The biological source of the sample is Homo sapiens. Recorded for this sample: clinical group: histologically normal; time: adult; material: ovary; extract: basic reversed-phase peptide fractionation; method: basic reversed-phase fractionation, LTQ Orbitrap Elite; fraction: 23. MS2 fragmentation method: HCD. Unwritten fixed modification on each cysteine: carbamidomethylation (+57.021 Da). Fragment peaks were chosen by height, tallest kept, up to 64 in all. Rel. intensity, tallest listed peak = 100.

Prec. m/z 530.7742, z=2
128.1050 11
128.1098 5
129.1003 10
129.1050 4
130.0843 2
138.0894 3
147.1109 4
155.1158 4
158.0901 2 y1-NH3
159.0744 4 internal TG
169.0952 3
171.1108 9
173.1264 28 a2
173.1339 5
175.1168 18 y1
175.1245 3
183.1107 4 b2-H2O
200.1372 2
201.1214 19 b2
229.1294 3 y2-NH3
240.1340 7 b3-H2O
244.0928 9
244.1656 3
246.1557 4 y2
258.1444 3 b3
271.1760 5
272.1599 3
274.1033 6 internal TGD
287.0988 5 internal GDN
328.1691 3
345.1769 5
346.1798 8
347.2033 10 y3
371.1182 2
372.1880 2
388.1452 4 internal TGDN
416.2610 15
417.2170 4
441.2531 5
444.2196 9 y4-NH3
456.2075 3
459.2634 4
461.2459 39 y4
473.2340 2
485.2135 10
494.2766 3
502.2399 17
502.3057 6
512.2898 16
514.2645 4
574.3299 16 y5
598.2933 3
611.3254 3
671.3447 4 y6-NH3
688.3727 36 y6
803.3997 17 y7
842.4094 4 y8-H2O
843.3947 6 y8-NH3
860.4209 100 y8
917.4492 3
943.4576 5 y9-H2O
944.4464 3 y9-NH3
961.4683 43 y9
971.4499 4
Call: VTGDNINTAR
Assignment confidence: 99%
Other contenders: none
Modified residues: none
Calculated monoisotopic mass: 1059.5309 Da
Share of listed intensity explained: 66%
Cleavages seen: 9 of 9
Neutral mass: 1059.534 Da
Residues whose order the peaks leave open: none